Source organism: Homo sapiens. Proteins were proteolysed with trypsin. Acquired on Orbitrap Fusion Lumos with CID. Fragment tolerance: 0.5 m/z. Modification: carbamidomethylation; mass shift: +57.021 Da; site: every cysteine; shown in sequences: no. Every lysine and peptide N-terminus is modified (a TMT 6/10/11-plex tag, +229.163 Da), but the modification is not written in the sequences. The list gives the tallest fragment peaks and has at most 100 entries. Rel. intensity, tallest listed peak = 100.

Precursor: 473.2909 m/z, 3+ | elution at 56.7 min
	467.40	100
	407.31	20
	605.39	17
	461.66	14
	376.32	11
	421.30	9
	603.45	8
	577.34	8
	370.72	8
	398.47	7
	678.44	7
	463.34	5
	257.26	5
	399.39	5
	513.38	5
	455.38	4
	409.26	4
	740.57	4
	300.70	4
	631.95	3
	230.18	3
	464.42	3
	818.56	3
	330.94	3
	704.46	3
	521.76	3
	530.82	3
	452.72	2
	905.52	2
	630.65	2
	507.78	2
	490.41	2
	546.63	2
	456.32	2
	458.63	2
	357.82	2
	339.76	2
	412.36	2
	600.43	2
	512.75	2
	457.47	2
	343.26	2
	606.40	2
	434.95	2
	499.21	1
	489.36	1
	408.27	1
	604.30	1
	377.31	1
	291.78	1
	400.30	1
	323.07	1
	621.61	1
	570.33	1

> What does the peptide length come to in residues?
8 residues.

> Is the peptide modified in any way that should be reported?
No modification to report.

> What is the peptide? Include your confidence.
1. IFLHTNSK (99%)

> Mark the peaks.
y4++ at 339.76; b4++ at 370.72; y1 at 376.32; y1 isotope at 377.31; b5++ at 421.30; y2 at 463.34; prec-H2O+++ at 467.40; b2 at 490.41; b7++ at 521.76; y3 at 577.34; b3 at 603.45; b3 isotope at 604.30; y4 at 678.44; b4 at 740.57

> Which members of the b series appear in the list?
b2, b3, b4, b5 and b7.

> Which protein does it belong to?
Sorting nexin-11 (SNX11, Q9Y5W9), residues 40 to 47.

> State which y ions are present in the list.
y1, y2, y3 and y4.